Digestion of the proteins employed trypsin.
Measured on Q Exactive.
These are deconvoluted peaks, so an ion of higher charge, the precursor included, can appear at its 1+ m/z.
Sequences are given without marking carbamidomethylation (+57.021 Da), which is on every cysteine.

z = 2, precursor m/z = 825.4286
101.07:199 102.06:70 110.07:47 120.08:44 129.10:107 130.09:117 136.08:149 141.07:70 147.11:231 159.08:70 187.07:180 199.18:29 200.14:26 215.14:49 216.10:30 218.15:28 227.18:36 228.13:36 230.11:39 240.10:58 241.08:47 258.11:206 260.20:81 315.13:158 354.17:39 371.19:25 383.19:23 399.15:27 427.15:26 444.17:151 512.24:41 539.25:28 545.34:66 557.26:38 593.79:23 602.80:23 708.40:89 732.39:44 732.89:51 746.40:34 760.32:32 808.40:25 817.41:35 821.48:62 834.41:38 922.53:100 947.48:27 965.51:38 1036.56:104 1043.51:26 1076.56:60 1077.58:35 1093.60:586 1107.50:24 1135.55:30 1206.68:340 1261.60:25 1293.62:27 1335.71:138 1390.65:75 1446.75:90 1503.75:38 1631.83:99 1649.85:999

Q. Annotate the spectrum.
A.
| m/z | ion |
|---|---|
| 147.11 | y1 |
| 260.20 | y2 |
| 545.34 | y4 |
| 708.40 | y5 |
| 821.48 | y6 |
| 922.53 | y7 |
| 1036.56 | y8 |
| 1093.60 | y9 |
| 1206.68 | y10 |
| 1335.71 | y11 |
| 732.39 | y12²⁺ |
| 187.07 | b2 |
| 315.13 | b3 |
| 444.17 | b4 |
| 557.26 | b5 |
| 1261.60 | b11 |
| 1390.65 | b12 |
| 1503.75 | b13 |
| 129.10 | y1-H2O |
| 130.09 | y1-NH3 |
| 1076.56 | y9-NH3 |
| 1446.75 | y12-NH3 |
| 427.15 | b4-NH3 |
| 539.25 | b5-H2O |
| 159.08 | a2 |
| 1649.85 | precursor |
| 215.14 | int. TI |
| 216.10 | int. NT |
| 230.11 | int. EQ-CO |
| 240.10 | int. EQ-H2O |
| 258.11 | int. EQ |
| 371.19 | int. QEL |
| 101.07 | imm Q |
| 102.06 | imm E |
| 136.08 | imm Y |
| 732.89 | y12²⁺ M+1 |

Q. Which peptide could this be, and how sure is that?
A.
1) GEQELGNTIYREIK, probability 99%

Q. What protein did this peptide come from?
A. Titin isoform X1 (ttn.1, A0AC58GHJ4), residues 16905 to 16918.

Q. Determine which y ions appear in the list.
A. y1, y2, y4, y5, y6, y7, y8, y9, y10, y11 and y12.

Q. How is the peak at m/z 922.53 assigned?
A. The ion at m/z 922.53 is y7, corresponding to the last 7 residues (TIYREIK), charge 1+.